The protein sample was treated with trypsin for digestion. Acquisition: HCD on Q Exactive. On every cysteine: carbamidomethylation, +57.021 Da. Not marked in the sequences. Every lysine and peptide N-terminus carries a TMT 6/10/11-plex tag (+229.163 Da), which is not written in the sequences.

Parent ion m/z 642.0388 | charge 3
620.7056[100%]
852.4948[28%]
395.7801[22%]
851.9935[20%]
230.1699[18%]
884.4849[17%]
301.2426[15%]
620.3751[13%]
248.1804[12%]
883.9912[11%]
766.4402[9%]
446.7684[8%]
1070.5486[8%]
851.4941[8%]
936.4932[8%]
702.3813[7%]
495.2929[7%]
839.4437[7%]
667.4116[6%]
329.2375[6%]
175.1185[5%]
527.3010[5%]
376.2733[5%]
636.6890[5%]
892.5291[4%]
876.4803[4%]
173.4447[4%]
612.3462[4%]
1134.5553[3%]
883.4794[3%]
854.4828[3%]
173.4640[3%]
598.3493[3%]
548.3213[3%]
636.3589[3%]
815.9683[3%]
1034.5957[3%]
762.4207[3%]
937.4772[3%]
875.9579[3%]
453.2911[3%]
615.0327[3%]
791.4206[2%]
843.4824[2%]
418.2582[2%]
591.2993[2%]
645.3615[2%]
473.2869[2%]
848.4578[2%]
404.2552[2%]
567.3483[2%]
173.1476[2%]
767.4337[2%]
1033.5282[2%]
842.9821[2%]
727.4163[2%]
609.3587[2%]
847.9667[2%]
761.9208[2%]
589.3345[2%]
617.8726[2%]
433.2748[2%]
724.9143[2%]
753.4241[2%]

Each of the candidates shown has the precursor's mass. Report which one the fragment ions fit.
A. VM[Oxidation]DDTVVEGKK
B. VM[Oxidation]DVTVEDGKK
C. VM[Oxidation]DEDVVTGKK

Final answer: B, VM[Oxidation]DVTVEDGKK. Matched b and y ion counts: 7 for A, 11 for B and 7 for C.

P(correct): 0.99
Annotation:
230.17 → intact tag
301.24 → a1
329.24 → b1
376.27 → y1
395.78 → y3^2
453.29 → y4^2
527.30 → b3-CH4SO
567.35 → y6^2
591.30 → b3
609.36 → y7-NH3^2
617.87 → y7^2
620.71 → precursor-CH4SO^3
636.36 → precursor-NH3^3
636.69 → precursor-NH3^3 isotope
667.41 → y8^2
724.91 → y9^2
727.42 → b5-CH4SO
791.42 → b5
1070.55 → b8-CH4SO
1134.56 → b8